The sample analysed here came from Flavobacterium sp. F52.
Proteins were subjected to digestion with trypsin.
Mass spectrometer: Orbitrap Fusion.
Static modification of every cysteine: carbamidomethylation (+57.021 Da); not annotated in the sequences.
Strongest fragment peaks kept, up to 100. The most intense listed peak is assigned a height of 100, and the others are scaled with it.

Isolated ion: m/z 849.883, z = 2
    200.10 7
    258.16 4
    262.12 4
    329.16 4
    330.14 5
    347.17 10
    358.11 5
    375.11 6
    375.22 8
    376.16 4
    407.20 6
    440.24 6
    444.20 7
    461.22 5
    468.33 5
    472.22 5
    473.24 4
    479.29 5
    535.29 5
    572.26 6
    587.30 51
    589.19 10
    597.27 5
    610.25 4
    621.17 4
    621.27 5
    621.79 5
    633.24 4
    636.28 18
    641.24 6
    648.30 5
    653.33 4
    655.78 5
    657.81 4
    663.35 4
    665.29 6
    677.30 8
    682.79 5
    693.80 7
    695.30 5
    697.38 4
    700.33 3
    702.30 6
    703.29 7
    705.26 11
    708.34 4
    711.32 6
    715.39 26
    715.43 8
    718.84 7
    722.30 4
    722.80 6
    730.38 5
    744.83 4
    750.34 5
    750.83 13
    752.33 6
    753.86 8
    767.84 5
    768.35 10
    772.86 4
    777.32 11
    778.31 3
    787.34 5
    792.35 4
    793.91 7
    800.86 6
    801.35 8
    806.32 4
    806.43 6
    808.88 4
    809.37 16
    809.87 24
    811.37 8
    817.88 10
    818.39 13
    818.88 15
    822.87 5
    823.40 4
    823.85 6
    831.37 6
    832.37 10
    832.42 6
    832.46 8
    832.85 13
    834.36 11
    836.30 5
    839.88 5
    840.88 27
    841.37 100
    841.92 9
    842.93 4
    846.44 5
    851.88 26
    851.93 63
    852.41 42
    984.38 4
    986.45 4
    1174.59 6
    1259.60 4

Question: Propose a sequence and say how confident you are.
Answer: {"QAFNNM(+15.99)MMKPDVEK": 0.98}

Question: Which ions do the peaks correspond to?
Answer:
precursor-17^2	841.37
y5	587.30
precursor-18^2	840.88
y6	715.39
b6-17	705.26
b3	347.17
y3	375.22
b12-18^2	703.29
b2	200.10
y12^2	750.34
b3-17	330.14
MKPD internal	472.22
y7	846.44
b4	461.22
b13-18^2	767.84
b7-17	836.30
y6-18	697.38
b6	722.30
FNN internal	376.16
b3-18	329.16
b8	984.38